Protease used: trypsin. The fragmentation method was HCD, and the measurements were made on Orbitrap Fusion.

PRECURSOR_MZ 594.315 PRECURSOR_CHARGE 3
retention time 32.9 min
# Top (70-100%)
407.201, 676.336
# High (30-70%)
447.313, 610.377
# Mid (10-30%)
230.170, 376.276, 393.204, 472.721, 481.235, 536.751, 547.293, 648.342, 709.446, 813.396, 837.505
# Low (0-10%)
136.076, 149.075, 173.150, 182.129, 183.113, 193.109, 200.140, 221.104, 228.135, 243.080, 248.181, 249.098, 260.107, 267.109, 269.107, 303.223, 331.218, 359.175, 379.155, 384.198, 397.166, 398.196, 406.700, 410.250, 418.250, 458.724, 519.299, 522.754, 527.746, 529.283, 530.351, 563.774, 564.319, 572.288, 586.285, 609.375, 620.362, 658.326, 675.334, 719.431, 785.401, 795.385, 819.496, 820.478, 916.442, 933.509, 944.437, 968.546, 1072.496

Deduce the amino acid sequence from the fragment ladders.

The uncharged mass of the precursor at m/z 594.315 (3+) is 1779.923 Da.

Starting from water plus a proton (19.018), the y series reads from the C-terminus:
y1 376.276: +357.258 = K(+229.16)
y2 447.313: +71.037 = A
y3 610.377: +163.064 = Y
y4 709.446: +99.069 = V
y5 837.505: +128.059 = Q
y6 968.546: +131.041 = M
MH+ - last y ion: 812.38 = a stretch that the mass alone does not identify

b series, N-terminal residue first, counted from a proton (1.007):
b1 331.218: +330.211 = T with the terminal +229.16
b2 418.250: +87.032 = S
b3 547.293: +129.043 = E
b4 676.336: +129.043 = E
b5 813.396: +137.060 = H
b6 944.437: +131.041 = M
b7 1072.496: +128.059 = Q

The match is (tmt)-TSEEHMQVYAK(tmt) (calculated mass 1779.923 Da).

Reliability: 99%
Assigned peaks: 136.08 is immonium Y, 200.14 is int(QV-CO), 228.14 is int(QV), 230.17 is cleaved tag, 249.10 is int(EH-H2O), 260.11 is int(MQ), 267.11 is int(EH), 269.11 is int(HM), 303.22 is a1, 331.22 is b1, 359.18 is int(MQV), 376.28 is y1, 397.17 is int(HMQ), 398.20 is b5-H2O²⁺, 407.20 is b5²⁺, 418.25 is b2, 447.31 is y2, 472.72 is b6²⁺, 519.30 is a3, 527.75 is b7-H2O²⁺, 529.28 is b3-H2O, 536.75 is b7²⁺, 547.29 is b3, 586.29 is b8²⁺, 610.38 is y3, 648.34 is a4, 658.33 is b4-H2O, 676.34 is b4, 709.45 is y4, 785.40 is a5, 795.39 is b5-H2O, 813.40 is b5, 820.48 is y5-NH3, 837.51 is y5, 916.44 is a6, 944.44 is b6, 968.55 is y6, 1072.50 is b7